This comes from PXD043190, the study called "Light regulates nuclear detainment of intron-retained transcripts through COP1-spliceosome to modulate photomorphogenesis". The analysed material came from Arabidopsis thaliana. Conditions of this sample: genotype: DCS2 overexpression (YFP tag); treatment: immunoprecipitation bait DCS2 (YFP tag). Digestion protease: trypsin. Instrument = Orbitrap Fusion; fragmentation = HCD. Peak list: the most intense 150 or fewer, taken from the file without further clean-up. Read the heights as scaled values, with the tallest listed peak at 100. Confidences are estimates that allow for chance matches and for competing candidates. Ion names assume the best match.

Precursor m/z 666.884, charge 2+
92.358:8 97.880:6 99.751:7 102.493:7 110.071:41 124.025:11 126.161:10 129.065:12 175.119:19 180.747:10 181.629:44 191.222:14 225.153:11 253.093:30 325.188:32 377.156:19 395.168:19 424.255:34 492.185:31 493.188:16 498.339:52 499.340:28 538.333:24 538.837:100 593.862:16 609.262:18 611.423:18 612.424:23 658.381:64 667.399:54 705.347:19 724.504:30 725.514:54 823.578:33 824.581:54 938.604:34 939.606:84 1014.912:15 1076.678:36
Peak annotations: {"175.119": "y(1)", "498.339": "y(4)", "611.423": "y(5)", "724.504": "y(6)", "823.578": "y(7)", "938.604": "y(8)", "538.333": "y(9)++", "395.168": "b(3)", "609.262": "b(5)", "377.156": "b(3)-H2O", "492.185": "b(4)-H2O", "253.093": "HD internal", "110.071": "immonium H", "493.188": "b(4)-H2O isotope", "499.340": "y(4) isotope"}
ID: EQHDVLLPLIR
Conf.: secure, 99%
Other candidates: none close
Molecular formula: C60H101N17O17
Cleavages seen: 7 of 10
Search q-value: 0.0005
Observed mass: 1331.753 Da